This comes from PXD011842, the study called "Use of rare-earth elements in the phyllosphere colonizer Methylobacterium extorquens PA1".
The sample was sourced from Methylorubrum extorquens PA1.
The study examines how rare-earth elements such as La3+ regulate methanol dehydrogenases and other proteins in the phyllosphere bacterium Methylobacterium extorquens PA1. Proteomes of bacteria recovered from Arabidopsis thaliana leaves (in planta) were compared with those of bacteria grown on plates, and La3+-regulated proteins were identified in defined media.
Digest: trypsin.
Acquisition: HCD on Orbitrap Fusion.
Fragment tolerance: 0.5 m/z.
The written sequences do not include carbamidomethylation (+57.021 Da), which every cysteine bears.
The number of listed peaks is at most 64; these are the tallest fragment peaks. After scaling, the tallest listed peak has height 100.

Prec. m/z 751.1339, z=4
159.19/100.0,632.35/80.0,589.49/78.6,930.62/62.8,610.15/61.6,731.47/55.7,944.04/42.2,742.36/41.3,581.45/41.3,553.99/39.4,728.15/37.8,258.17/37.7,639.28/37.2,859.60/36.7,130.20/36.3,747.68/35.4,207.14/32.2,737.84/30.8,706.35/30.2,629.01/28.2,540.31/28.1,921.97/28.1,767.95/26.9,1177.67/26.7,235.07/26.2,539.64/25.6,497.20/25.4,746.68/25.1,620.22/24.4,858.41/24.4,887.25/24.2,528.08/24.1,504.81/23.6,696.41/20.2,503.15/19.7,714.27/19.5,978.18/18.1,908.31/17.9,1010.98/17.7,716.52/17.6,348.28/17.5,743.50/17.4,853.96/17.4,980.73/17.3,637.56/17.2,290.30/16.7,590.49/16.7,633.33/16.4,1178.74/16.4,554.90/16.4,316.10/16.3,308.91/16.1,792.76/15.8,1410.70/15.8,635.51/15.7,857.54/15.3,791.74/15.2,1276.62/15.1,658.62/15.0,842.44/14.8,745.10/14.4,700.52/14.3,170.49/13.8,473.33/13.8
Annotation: 503.15: y4; 632.35: y5; 731.47: y6; 859.60: y7; 930.62: y8; 235.07: b2; 497.20: b4; 610.15: b5; 858.41: b15(2+); 842.44: y7-17; 207.14: a2; 746.68: prec-18(4+); 159.19: Imm-W; 633.33: y5 13C
Peptide matches:
1. YAFDLPPSLVHQEFAAVWAQVEQDLK 90%
Calculated mass: 3000.5022 Da
Share of listed intensity explained: 32%
Bonds covered: 9 of 25
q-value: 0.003
Protein match: Trigger factor (tig, A9W5F4)
Precursor neutral mass: 3000.506 Da
Residues the ladder does not order: Y1-A2, F3-D4, P6-A15, A16-W18, Q23-K26